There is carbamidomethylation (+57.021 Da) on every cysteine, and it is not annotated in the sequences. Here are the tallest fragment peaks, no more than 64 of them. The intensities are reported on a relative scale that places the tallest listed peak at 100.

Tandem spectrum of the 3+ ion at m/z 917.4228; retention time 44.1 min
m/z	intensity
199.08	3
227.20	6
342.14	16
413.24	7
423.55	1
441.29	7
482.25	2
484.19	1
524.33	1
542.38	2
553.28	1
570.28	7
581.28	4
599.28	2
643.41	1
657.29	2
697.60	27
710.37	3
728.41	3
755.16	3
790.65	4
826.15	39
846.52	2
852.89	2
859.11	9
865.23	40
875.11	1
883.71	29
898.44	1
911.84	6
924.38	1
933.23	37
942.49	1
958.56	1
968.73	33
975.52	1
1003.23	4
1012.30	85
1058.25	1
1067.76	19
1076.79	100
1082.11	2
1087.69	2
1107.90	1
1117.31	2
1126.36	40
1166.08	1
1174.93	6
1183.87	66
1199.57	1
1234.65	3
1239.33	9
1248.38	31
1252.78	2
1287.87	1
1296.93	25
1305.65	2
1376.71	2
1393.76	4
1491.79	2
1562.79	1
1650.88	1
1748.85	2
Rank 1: GTPEDVESAVDAADAAFEEWRELSR
Reliability: almost certain, 99%
Chemical formula: C117H176N32O45 | Monoisotopic mass: 2749.2467 Da | Precursor error: -0.1 ppm | Explained intensity: 86% | Backbone bonds with an ion: 14 of 24 | Precursor neutral mass: 2749.247 Da | Order taken from the database: G1-T2, A15-E19, W20-R25
Ion assignments: 482.25 is b5-H2O, 581.28 is b6-H2O, 599.28 is b6, 697.60 is y11++, 710.37 is b7-H2O, 728.41 is b7, 755.16 is y12++, 790.65 is y13++, 826.15 is y14++, 846.52 is y6, 859.11 is y23-H2O+++ or y23-NH3+++, 865.23 is y23+++, 883.71 is y15++, 933.23 is y16++, 968.73 is y17++, 1012.30 is y18++, 1067.76 is y19-H2O++, 1076.79 is y19++, 1126.36 is y20++, 1183.87 is y21++, 1234.65 is y9-NH3, 1239.33 is y22-H2O++, 1248.38 is y22++, 1296.93 is y23++, 1305.65 is y10-NH3, 1393.76 is y11, 1491.79 is y12-NH3, 1650.88 is y14, 1748.85 is y15-NH3

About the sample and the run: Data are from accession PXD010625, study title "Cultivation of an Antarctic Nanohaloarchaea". The sample: run type: fraction series; organism: Candidatus Nanohaloarchaeum antarcticus with Halorubrum lacusprofundi (enrichment co-culture); material: cells (whole cell protein extract); extract: SDS-PAGE gel slice, in-gel trypsin digest; fraction: gel slice 52-95 kDa. Peptides were produced with trypsin as the protease. Data acquired on Orbitrap Fusion Lumos. The fragment scans are low resolution (about ±0.5 m/z).